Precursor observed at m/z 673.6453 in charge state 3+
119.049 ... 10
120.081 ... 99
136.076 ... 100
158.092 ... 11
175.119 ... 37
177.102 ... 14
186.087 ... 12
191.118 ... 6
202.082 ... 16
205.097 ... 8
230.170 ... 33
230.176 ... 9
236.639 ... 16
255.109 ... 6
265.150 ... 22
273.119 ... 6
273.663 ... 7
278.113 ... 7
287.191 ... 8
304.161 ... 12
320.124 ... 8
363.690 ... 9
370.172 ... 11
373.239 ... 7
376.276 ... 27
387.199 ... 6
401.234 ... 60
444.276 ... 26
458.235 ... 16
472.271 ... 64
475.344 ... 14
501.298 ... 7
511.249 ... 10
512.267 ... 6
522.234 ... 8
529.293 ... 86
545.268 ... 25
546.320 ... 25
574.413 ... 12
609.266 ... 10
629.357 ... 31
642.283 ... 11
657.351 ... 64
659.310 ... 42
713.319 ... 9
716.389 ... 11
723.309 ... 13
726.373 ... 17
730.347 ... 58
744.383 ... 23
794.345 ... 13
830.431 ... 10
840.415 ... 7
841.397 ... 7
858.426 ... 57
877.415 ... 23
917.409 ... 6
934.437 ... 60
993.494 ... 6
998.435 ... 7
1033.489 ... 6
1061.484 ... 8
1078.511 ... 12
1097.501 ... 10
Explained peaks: 175.119 is y1; 304.161 is y2; 522.234 is y4; 609.266 is y5; 723.309 is y6; 794.345 is y7; 998.435 is y9; 287.191 is b1; 401.234 is b2; 472.271 is b3; 529.293 is b4; 657.351 is b5; 744.383 is b6; 858.426 is b7; 1078.511 is b9; 158.092 is y1-17; 387.199 is y3-64; 458.235 is y4-64; 545.268 is y5-64; 659.310 is y6-64; 730.347 is y7-64; 877.415 is y8-64; 934.437 is y9-64; 1097.501 is y10-64; 512.267 is b4-17; 726.373 is b6-18; 840.415 is b7-18; 841.397 is b7-17; 1061.484 is b9-17; 373.239 is a2; 444.276 is a3; 501.298 is a4; 629.357 is a5; 716.389 is a6; 830.431 is a7; 177.102 is int GF-28; 186.087 is int NA; 202.082 is int SN; 205.097 is int GF; 255.109 is int GQS-18; 273.119 is int GQS; 278.113 is int NY; 120.081 is immonium F; 136.076 is immonium Y; 230.170 is cleaved tag
Possible peptides:
* (+229.16)-GNAGQSNYGFANSAM(+15.99)ER (0.99)
Molecular formula: C80[13C]4H128N25[15N]O30S; Calculated mass: 2017.9115 Da; Species: Homo sapiens; Observed mass: 2017.914 Da

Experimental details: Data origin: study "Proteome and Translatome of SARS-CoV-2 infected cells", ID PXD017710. The biological material was derived from Homo sapiens. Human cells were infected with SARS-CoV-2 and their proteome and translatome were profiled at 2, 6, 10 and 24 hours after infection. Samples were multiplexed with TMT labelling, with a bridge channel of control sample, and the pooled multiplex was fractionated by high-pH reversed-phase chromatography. Experimental condition: run type: fraction series; material: cells; fraction: 2. Digestion protease: trypsin. Instrument: Q Exactive HF; fragmentation: HCD.